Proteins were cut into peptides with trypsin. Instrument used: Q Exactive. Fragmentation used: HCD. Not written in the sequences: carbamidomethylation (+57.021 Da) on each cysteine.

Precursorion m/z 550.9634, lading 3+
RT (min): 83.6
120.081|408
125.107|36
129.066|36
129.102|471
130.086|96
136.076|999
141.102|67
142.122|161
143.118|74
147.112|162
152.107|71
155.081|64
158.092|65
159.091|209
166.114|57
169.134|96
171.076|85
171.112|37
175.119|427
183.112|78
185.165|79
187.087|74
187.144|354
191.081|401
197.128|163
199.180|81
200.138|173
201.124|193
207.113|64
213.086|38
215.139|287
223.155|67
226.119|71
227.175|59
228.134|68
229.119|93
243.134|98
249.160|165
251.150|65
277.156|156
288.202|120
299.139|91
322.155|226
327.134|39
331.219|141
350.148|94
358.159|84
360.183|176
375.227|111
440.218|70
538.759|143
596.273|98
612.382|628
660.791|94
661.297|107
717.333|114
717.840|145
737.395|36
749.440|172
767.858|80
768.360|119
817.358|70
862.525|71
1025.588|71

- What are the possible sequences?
  YWLYYLHPVLQR - 98%

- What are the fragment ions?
  175.12 y1 | 612.38 y5 | 749.44 y6 | 375.23 y6++ | 862.53 y7 | 1025.59 y8 | 350.15 b2 | 158.09 y1-NH3 | 322.16 a2 | 440.22 int LYY | 136.08 Imm-Y | 159.09 Imm-W

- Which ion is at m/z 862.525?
  The signal at m/z 862.525 is annotated y7: the last 7 residues (LHPVLQR), charge 1+.

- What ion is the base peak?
  mz=136.076; ion=Imm-Y; description=the immonium ion of tyrosine